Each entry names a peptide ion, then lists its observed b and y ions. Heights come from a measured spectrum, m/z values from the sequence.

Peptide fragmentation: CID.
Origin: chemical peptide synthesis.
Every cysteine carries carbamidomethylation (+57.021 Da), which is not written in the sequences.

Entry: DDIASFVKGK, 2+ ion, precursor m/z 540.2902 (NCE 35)
m/z:204.134, int:7, ion:y2
m/z:231.061, int:7, ion:b2
m/z:332.229, int:9, ion:y3
m/z:333.203, int:2, ion:y6^2
m/z:344.145, int:30, ion:b3
m/z:368.721, int:2, ion:y7^2
m/z:415.182, int:11, ion:b4
m/z:425.263, int:66, ion:y8^2
m/z:431.298, int:12, ion:y4
m/z:467.237, int:1, ion:b9^2
m/z:482.777, int:35, ion:y9^2
m/z:502.214, int:5, ion:b5
m/z:578.366, int:20, ion:y5
m/z:649.283, int:3, ion:b6
m/z:665.398, int:68, ion:y6
m/z:736.435, int:100, ion:y7
m/z:748.351, int:6, ion:b7
m/z:849.519, int:10, ion:y8
m/z:876.446, int:1, ion:b8
m/z:933.468, int:3, ion:b9
m/z:964.546, int:1, ion:y9

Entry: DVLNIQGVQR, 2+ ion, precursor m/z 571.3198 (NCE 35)
m/z:175.119, int:8, ion:y1
m/z:215.103, int:16, ion:b2
m/z:294.167, int:1, ion:y5^2
m/z:303.178, int:30, ion:y2
m/z:328.187, int:15, ion:b3
m/z:350.709, int:1, ion:y6^2
m/z:402.246, int:7, ion:y3
m/z:407.730, int:4, ion:y7^2
m/z:442.230, int:30, ion:b4
m/z:459.267, int:93, ion:y4
m/z:464.272, int:100, ion:y8^2
m/z:513.806, int:7, ion:y9^2
m/z:555.314, int:74, ion:b5
m/z:587.326, int:84, ion:y5
m/z:683.372, int:32, ion:b6
m/z:700.410, int:37, ion:y6
m/z:740.394, int:3, ion:b7
m/z:814.453, int:50, ion:y7
m/z:839.462, int:16, ion:b8
m/z:927.537, int:13, ion:y8
m/z:967.521, int:8, ion:b9
m/z:1026.605, int:1, ion:y9

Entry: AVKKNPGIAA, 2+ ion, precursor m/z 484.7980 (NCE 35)
m/z:161.092, int:8, ion:y2
m/z:171.113, int:10, ion:b2
m/z:271.176, int:1, ion:b5^2
m/z:274.176, int:7, ion:y3
m/z:299.208, int:5, ion:b3
m/z:319.703, int:7, ion:b6^2
m/z:331.198, int:1, ion:y4
m/z:335.698, int:7, ion:y7^2
m/z:399.745, int:100, ion:y8^2
m/z:404.756, int:66, ion:b8^2
m/z:427.303, int:7, ion:b4
m/z:428.250, int:27, ion:y5
m/z:440.274, int:71, ion:b9^2
m/z:449.279, int:53, ion:y9^2
m/z:541.346, int:16, ion:b5
m/z:542.293, int:9, ion:y6
m/z:638.398, int:38, ion:b6
m/z:670.388, int:33, ion:y7
m/z:695.420, int:8, ion:b7
m/z:798.483, int:25, ion:y8
m/z:808.504, int:17, ion:b8
m/z:879.541, int:2, ion:b9

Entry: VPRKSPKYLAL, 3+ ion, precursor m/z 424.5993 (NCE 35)
m/z:132.102, int:4, ion:y1
m/z:177.118, int:1, ion:b3^2
m/z:197.128, int:1, ion:b2
m/z:203.139, int:2, ion:y2
m/z:241.166, int:1, ion:b4^2
m/z:284.682, int:2, ion:b5^2
m/z:304.194, int:1, ion:y5^2
m/z:333.208, int:1, ion:b6^2
m/z:352.721, int:3, ion:y6^2
m/z:353.230, int:3, ion:b3
m/z:396.237, int:1, ion:y7^2
m/z:397.256, int:1, ion:b7^2
m/z:460.284, int:1, ion:y8^2
m/z:478.787, int:1, ion:b8^2
m/z:479.286, int:1, ion:y4
m/z:481.325, int:4, ion:b4
m/z:535.329, int:16, ion:b9^2
m/z:538.335, int:1, ion:y9^2
m/z:568.357, int:1, ion:b5
m/z:570.848, int:100, ion:b10^2
m/z:586.861, int:10, ion:y10^2
m/z:607.381, int:1, ion:y5
m/z:665.409, int:1, ion:b6
m/z:704.434, int:2, ion:y6
m/z:791.466, int:1, ion:y7
m/z:793.504, int:1, ion:b7
m/z:919.561, int:1, ion:y8
m/z:956.568, int:1, ion:b8
m/z:1069.652, int:1, ion:b9

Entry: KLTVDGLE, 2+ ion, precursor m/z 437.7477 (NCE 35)
m/z:148.060, int:36, ion:y1
m/z:242.186, int:7, ion:b2
m/z:261.145, int:4, ion:y2
m/z:279.168, int:1, ion:b5^2
m/z:307.679, int:1, ion:b6^2
m/z:318.166, int:5, ion:y3
m/z:343.234, int:8, ion:b3
m/z:364.221, int:7, ion:b7^2
m/z:433.193, int:1, ion:y4
m/z:442.302, int:9, ion:b4
m/z:532.261, int:7, ion:y5
m/z:557.329, int:11, ion:b5
m/z:614.351, int:14, ion:b6
m/z:633.309, int:11, ion:y6
m/z:727.435, int:100, ion:b7
m/z:746.393, int:1, ion:y7

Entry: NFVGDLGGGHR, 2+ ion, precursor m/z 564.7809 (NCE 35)
m/z:175.119, int:3, ion:y1
m/z:242.125, int:1, ion:y5^2
m/z:262.119, int:21, ion:b2
m/z:298.667, int:1, ion:y6^2
m/z:312.178, int:1, ion:y2
m/z:356.180, int:1, ion:y7^2
m/z:361.187, int:34, ion:b3
m/z:369.199, int:2, ion:y3
m/z:384.691, int:3, ion:y8^2
m/z:418.208, int:2, ion:b4
m/z:426.221, int:8, ion:y4
m/z:434.225, int:37, ion:y9^2
m/z:477.725, int:1, ion:b10^2
m/z:483.242, int:30, ion:y5
m/z:507.759, int:12, ion:y10^2
m/z:533.235, int:9, ion:b5
m/z:596.326, int:27, ion:y6
m/z:646.320, int:4, ion:b6
m/z:703.341, int:1, ion:b7
m/z:711.353, int:11, ion:y7
m/z:760.362, int:1, ion:b8
m/z:768.375, int:100, ion:y8
m/z:817.384, int:1, ion:b9
m/z:867.443, int:56, ion:y9
m/z:954.443, int:4, ion:b10
m/z:1014.512, int:1, ion:y10

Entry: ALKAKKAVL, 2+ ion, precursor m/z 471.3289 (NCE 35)
m/z:185.128, int:3, ion:b2
m/z:231.170, int:3, ion:y2
m/z:279.702, int:1, ion:y5^2
m/z:302.207, int:1, ion:y3
m/z:313.223, int:6, ion:b3
m/z:315.221, int:1, ion:y6^2
m/z:320.729, int:1, ion:b6^2
m/z:356.247, int:3, ion:b7^2
m/z:379.268, int:52, ion:y7^2
m/z:384.261, int:11, ion:b4
m/z:405.782, int:100, ion:b8^2
m/z:430.302, int:8, ion:y4
m/z:435.810, int:11, ion:y8^2
m/z:512.355, int:4, ion:b5
m/z:558.397, int:9, ion:y5
m/z:629.434, int:27, ion:y6
m/z:640.450, int:6, ion:b6
m/z:711.488, int:6, ion:b7
m/z:757.529, int:12, ion:y7
m/z:810.556, int:3, ion:b8
m/z:870.614, int:1, ion:y8

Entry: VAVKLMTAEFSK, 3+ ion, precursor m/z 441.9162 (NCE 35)
m/z:147.113, int:2, ion:y1
m/z:171.113, int:12, ion:b2
m/z:191.110, int:1, ion:y3^2
m/z:234.145, int:1, ion:y2
m/z:255.632, int:1, ion:y4^2
m/z:256.184, int:1, ion:b5^2
m/z:270.181, int:2, ion:b3
m/z:291.150, int:3, ion:y5^2
m/z:321.704, int:2, ion:b6^2
m/z:341.674, int:6, ion:y6^2
m/z:372.228, int:5, ion:b7^2
m/z:381.213, int:6, ion:y3
m/z:398.276, int:1, ion:b4
m/z:407.194, int:4, ion:y7^2
m/z:407.746, int:4, ion:b8^2
m/z:472.268, int:3, ion:b9^2
m/z:510.256, int:10, ion:y4
m/z:511.360, int:5, ion:b5
m/z:527.784, int:7, ion:y9^2
m/z:577.318, int:100, ion:y10^2
m/z:581.293, int:11, ion:y5
m/z:589.318, int:3, ion:b11^2
m/z:612.836, int:49, ion:y11^2
m/z:642.401, int:4, ion:b6
m/z:682.341, int:8, ion:y6
m/z:743.448, int:2, ion:b7
m/z:813.381, int:2, ion:y7
m/z:814.486, int:2, ion:b8
m/z:926.465, int:4, ion:y8
m/z:943.528, int:1, ion:b9
m/z:1054.560, int:1, ion:y9

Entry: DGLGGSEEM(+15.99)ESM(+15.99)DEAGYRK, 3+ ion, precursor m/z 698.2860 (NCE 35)
m/z:262.153, int:1, ion:y4^2
m/z:286.140, int:4, ion:b3
m/z:297.672, int:1, ion:y5^2
m/z:303.214, int:1, ion:y2
m/z:343.161, int:2, ion:b4
m/z:362.193, int:1, ion:y6^2
m/z:400.183, int:1, ion:b5
m/z:419.706, int:1, ion:y7^2
m/z:466.277, int:1, ion:y3
m/z:487.215, int:1, ion:b6
m/z:493.224, int:1, ion:y8^2
m/z:523.299, int:1, ion:y4
m/z:536.740, int:1, ion:y9^2
m/z:594.336, int:1, ion:y5
m/z:601.261, int:1, ion:y10^2
m/z:616.257, int:1, ion:b7
m/z:674.779, int:2, ion:y11^2
m/z:723.378, int:1, ion:y6
m/z:739.300, int:3, ion:y12^2
m/z:745.300, int:1, ion:b8
m/z:803.822, int:6, ion:y13^2
m/z:838.405, int:1, ion:y7
m/z:847.338, int:9, ion:y14^2
m/z:904.359, int:100, ion:y16^2
m/z:973.873, int:1, ion:b18^2
m/z:989.412, int:1, ion:y18^2
m/z:1021.378, int:1, ion:b10
m/z:1072.473, int:1, ion:y9
m/z:1108.410, int:1, ion:b11
m/z:1201.515, int:1, ion:y10
m/z:1255.445, int:1, ion:b12
m/z:1348.551, int:1, ion:y11
m/z:1370.472, int:1, ion:b13
m/z:1499.515, int:1, ion:b14

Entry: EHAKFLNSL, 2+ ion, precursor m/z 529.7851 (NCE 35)
m/z:219.134, int:38, ion:y2
m/z:267.109, int:37, ion:b2
m/z:333.177, int:28, ion:y3
m/z:338.146, int:15, ion:b3
m/z:363.700, int:1, ion:b6^2
m/z:396.734, int:1, ion:y7^2
m/z:420.722, int:5, ion:b7^2
m/z:446.261, int:35, ion:y4
m/z:464.238, int:98, ion:b8^2
m/z:465.264, int:32, ion:y8^2
m/z:466.241, int:14, ion:b4
m/z:593.329, int:23, ion:y5
m/z:613.309, int:3, ion:b5
m/z:721.424, int:39, ion:y6
m/z:726.393, int:18, ion:b6
m/z:792.461, int:100, ion:y7
m/z:840.436, int:9, ion:b7
m/z:927.468, int:31, ion:b8
m/z:929.520, int:1, ion:y8

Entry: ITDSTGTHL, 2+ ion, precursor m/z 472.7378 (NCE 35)
m/z:215.139, int:33, ion:b2
m/z:264.642, int:1, ion:y5^2
m/z:269.161, int:2, ion:y2
m/z:308.158, int:1, ion:y6^2
m/z:330.166, int:5, ion:b3
m/z:365.672, int:1, ion:y7^2
m/z:370.208, int:2, ion:y3
m/z:407.190, int:10, ion:b8^2
m/z:416.196, int:5, ion:y8^2
m/z:417.198, int:6, ion:b4
m/z:427.230, int:19, ion:y4
m/z:518.246, int:3, ion:b5
m/z:528.278, int:11, ion:y5
m/z:575.267, int:1, ion:b6
m/z:615.310, int:16, ion:y6
m/z:676.315, int:1, ion:b7
m/z:730.337, int:100, ion:y7
m/z:813.374, int:5, ion:b8
m/z:831.384, int:23, ion:y8

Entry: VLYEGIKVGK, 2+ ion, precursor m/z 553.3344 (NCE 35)
m/z:204.134, int:5, ion:y2
m/z:213.160, int:19, ion:b2
m/z:301.205, int:1, ion:y6^2
m/z:303.203, int:9, ion:y3
m/z:365.727, int:1, ion:y7^2
m/z:376.223, int:7, ion:b3
m/z:402.237, int:1, ion:b7^2
m/z:431.298, int:12, ion:y4
m/z:447.258, int:100, ion:y8^2
m/z:451.771, int:1, ion:b8^2
m/z:480.282, int:1, ion:b9^2
m/z:503.800, int:38, ion:y9^2
m/z:505.266, int:7, ion:b4
m/z:544.382, int:17, ion:y5
m/z:562.287, int:2, ion:b5
m/z:601.403, int:50, ion:y6
m/z:675.371, int:7, ion:b6
m/z:730.446, int:32, ion:y7
m/z:803.466, int:2, ion:b7
m/z:893.509, int:83, ion:y8
m/z:902.535, int:9, ion:b8
m/z:959.556, int:3, ion:b9
m/z:1006.593, int:3, ion:y9